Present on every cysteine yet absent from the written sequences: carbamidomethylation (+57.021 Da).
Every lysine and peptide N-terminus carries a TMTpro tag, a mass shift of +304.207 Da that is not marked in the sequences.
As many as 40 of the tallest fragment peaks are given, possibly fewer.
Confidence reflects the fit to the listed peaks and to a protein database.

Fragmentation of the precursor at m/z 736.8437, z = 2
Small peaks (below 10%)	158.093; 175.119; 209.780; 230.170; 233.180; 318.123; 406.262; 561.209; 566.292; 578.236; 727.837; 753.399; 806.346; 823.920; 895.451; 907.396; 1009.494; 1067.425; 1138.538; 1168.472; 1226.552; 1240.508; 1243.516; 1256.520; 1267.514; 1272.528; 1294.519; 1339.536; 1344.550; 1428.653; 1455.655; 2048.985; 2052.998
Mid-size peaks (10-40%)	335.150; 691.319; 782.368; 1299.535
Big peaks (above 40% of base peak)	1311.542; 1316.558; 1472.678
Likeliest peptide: TCTDINECR
Reliability: secure, 99%
Alternatives: none found
Modified residues: only the fixed ones
Chemical formula: C51[13C]7H98N16[15N]2O22S2
Monoisotopic mass: 1471.6720 Da
Precursor mass error: +0.6 ppm
Bonds covered: 8 of 8
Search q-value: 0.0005
Source protein: Fibulin-1 (FBLN1, A0A9F5IV33)
Position in protein: 397-405
Organism: Python bivittatus
Precursor neutral mass: 1471.673 Da
Order not fixed by the main ion series: none
Fragment assignments: 158.093 -> y(1)-NH3+; 175.119 -> y(1)+; 318.123 -> y(2)-NH3+; 335.150 -> y(2)+; 406.262 -> b(1)+; 561.209 -> y(4)-NH3+; 566.292 -> b(2)+; 578.236 -> y(4)+; 691.319 -> y(5)+; 727.837 -> p-H2O++; 782.368 -> b(4)+; 806.346 -> y(6)+; 895.451 -> b(5)+; 907.396 -> y(7)+; 1009.494 -> b(6)+; 1067.425 -> y(8)+; 1138.538 -> b(7)+; 1472.678 -> p+

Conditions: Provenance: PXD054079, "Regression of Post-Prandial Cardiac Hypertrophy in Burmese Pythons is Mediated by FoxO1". Sample species: Python bivittatus. Experimental condition: material: heart ventricle tissue; mixed: pooled feeding timepoints (TMT multiplex). The digesting enzyme was trypsin. Instrument for these spectra: Q Exactive HF-X. Peaks come from MaxQuant's processed lists, in which most multiply charged fragments are given as 1+.